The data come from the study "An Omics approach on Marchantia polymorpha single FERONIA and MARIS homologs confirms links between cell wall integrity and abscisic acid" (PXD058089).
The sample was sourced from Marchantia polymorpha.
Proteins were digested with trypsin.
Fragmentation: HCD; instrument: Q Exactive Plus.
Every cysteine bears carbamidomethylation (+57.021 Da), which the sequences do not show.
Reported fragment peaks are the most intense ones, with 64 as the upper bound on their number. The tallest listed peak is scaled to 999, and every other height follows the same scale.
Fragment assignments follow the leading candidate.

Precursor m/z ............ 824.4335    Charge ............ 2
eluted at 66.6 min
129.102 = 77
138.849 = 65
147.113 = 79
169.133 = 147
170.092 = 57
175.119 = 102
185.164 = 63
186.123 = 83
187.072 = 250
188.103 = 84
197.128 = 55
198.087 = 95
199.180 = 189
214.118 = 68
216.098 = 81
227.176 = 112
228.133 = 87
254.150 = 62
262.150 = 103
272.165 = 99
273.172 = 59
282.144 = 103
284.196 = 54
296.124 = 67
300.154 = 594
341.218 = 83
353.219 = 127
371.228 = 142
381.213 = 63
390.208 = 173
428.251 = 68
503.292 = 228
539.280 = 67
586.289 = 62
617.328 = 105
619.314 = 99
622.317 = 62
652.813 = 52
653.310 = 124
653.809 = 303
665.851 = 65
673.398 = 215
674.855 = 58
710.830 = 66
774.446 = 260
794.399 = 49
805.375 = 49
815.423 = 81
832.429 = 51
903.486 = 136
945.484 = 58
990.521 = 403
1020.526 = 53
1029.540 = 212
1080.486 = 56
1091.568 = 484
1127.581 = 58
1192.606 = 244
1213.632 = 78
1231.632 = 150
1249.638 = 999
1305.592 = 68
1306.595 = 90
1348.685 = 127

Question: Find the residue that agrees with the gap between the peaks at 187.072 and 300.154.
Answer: Spacing 113.082 -> leucine or isoleucine (L/I), residue mass 113.084.

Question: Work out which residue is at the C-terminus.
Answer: The residue is arginine (R).

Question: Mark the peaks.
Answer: 175.119 y1, 262.150 y2, 390.208 y3, 503.292 y4, 673.398 y6, 774.446 y7, 903.486 y8, 990.521 y9, 1091.568 y10, 1192.606 y11, 1249.638 y12, 674.855 y13(2+), 187.072 b2, 300.154 b3, 1231.632 y12-H2O, 665.851 y13-H2O(2+), 282.144 b3-H2O, 381.213 b4-H2O, 539.280 b6-H2O, 815.423 prec-H2O(2+), 188.103 internal-QS-CO, 198.087 internal-QS-H2O, 199.180 internal-II-CO, 216.098 internal-QS, 227.176 internal-II, 284.196 internal-GII, 371.228 internal-LVGT

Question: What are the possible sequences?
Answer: EGLVGTTSETGIIQSR
Reliability: 0.99

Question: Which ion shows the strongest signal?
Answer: m/z 1249.638 is identified as y12, representing the last 12 residues (GTTSETGIIQSR), charge 1+.

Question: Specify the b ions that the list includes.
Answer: b2 and b3.

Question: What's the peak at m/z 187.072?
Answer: m/z 187.072 is labelled b2, which refers to the first 2 residues (EG), charge 1+.